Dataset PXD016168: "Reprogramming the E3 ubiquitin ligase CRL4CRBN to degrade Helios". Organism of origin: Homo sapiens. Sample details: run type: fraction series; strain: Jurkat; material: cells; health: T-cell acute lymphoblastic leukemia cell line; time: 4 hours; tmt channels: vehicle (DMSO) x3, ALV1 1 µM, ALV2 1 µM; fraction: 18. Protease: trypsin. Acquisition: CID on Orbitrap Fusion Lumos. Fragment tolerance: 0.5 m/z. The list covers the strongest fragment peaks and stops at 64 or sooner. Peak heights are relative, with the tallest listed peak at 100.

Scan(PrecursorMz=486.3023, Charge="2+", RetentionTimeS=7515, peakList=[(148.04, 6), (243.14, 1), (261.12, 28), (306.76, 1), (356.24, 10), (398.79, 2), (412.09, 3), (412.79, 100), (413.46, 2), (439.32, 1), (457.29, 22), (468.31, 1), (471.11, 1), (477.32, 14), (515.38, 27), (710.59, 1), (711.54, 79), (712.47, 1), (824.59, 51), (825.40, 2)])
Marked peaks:
y1: 148.04
y2: 261.12
y4-H2O: 439.32
y4: 457.29
precursor-H2O 2+: 477.32
b3: 515.38
b5: 711.54
b5 isotope: 712.47
b6: 824.59
b6 isotope: 825.40
Peptide: (tmt)-TALPVIE
Estimated confidence: 95%
Elemental formula: C42[13C]4H79N8[15N]O13 | Error: -0.1 ppm | Explained intensity: 65%